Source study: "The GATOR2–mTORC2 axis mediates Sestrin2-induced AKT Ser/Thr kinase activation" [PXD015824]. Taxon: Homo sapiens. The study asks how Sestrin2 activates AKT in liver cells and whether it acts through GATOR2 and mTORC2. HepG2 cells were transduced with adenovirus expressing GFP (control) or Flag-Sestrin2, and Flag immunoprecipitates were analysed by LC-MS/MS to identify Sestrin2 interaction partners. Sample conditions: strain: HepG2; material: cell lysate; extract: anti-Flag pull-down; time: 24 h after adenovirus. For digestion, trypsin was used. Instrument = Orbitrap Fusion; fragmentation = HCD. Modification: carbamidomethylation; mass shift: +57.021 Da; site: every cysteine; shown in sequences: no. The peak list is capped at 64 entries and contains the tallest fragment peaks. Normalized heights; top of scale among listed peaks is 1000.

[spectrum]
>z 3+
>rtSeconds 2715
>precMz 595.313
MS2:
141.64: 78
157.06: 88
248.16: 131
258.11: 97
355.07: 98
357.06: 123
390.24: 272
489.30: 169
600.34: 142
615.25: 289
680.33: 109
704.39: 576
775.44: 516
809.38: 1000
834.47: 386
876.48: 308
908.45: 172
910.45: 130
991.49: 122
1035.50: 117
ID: AALAHSEEVTASQVAATK
Confidence: 0.90
Modifications: none; Monoisotopic mass: 1782.9112 Da; Intensity explained: 71%; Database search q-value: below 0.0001; Organism: Homo sapiens
Assigned peaks: y_2 248.16 | y_4 390.24 | y_5 489.30 | y_6-NH3 600.34 | b_7 680.33 | y_7 704.39 | y_8 775.44 | b_8 809.38 | y_9 876.48 | b_9 908.45 | b_10-H2O 991.49